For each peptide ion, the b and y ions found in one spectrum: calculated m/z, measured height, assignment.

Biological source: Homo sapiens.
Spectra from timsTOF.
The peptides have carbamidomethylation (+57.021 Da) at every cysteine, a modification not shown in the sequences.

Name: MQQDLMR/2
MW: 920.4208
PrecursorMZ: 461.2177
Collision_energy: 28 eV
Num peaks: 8
260.11 275 b(2)
306.16 321 y(2)
388.16 232 b(3)
419.24 979 y(3)
534.27 465 y(4)
662.33 999 y(5)
747.32 302 b(6)
790.39 333 y(6)

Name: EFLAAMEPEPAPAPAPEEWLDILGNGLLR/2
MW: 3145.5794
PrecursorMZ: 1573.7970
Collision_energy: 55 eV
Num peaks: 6
458.31 999 y(4)
532.28 197 b(5)
629.37 689 y(6)
663.32 415 b(6)
742.46 661 y(7)
792.36 232 b(7)

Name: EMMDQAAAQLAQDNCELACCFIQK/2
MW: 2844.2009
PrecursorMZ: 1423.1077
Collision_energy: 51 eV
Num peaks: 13
388.26 583 y(3)
535.32 999 y(4)
706.25 958 b(6)
777.29 635 b(7)
855.39 656 y(6)
926.42 562 y(7)
976.39 801 b(9)
1039.51 385 y(8)
1089.47 822 b(10)
1160.51 385 b(11)
1288.57 260 b(12)
1442.62 416 y(11)
1685.71 999 y(13)

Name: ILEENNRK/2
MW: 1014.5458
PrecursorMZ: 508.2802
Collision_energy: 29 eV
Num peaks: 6
356.22 999 b(3)
417.26 266 y(3)
531.30 798 y(4)
660.34 370 y(5)
789.38 878 y(6)
902.47 314 y(7)

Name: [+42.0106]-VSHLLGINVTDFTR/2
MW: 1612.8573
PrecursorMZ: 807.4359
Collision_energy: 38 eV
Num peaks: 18
366.18 816 b(3)
423.24 390 y(3)
479.26 495 b(4)
592.35 999 b(5)
639.31 240 y(5)
649.37 213 b(6)
738.38 132 y(6)
762.45 330 b(7)
852.42 150 y(7)
876.49 132 b(8)
965.51 213 y(8)
975.56 162 b(9)
1022.53 660 y(9)
1135.61 492 y(10)
1191.64 90 b(11)
1248.69 204 y(11)
1338.71 117 b(12)
1385.75 279 y(12)

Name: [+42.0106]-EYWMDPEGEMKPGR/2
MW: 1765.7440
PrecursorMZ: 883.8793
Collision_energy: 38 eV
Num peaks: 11
329.19 999 y(3)
335.12 597 b(2)
521.20 791 b(3)
588.33 423 y(5)
767.27 361 b(5)
774.39 368 y(7)
1000.49 361 y(9)
1115.52 305 y(10)
1246.56 305 y(11)
1432.63 534 y(12)
1438.57 333 b(11)